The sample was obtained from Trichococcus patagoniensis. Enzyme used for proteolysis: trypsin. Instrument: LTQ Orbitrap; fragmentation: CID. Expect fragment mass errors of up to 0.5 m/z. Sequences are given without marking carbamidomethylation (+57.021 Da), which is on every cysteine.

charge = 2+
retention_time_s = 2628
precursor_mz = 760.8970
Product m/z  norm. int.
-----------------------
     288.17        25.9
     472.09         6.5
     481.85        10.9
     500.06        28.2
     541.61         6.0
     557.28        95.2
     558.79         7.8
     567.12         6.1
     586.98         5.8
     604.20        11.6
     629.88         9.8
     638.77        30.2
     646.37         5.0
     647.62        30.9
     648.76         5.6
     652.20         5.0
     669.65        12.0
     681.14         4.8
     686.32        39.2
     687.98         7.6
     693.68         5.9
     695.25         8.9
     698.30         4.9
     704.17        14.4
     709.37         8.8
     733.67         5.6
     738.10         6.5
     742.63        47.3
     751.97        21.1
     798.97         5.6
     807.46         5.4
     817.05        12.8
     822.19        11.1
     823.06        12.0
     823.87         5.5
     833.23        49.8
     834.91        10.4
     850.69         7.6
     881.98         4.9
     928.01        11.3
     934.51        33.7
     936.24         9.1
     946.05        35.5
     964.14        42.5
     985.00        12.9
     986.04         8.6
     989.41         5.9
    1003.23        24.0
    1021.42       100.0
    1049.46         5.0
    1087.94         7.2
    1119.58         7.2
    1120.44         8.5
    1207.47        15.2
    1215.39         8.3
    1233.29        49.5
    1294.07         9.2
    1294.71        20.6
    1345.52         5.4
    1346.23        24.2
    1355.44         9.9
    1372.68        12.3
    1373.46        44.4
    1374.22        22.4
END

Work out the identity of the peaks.
288.17 (y2), 557.28 (y5), 686.32 (y6), 833.23 (y7), 934.51 (y8), 1021.42 (y9), 1207.47 (y10), 604.20 (y10++), 1294.71 (y11), 647.62 (y11++), 704.17 (y12++), 1233.29 (b11), 695.25 (y12-H2O++), 1215.39 (b11-H2O), 472.09 (a4), 807.46 (a7), 500.06 (y4 or b4), 751.97 (p-H2O++)

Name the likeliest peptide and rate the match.
LLSWSTFEGPDIR
How sure: 99%

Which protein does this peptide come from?
PTS system IIC component (Gat family) (C8U37_110108, A0A2T5IK24), residues 395 to 407.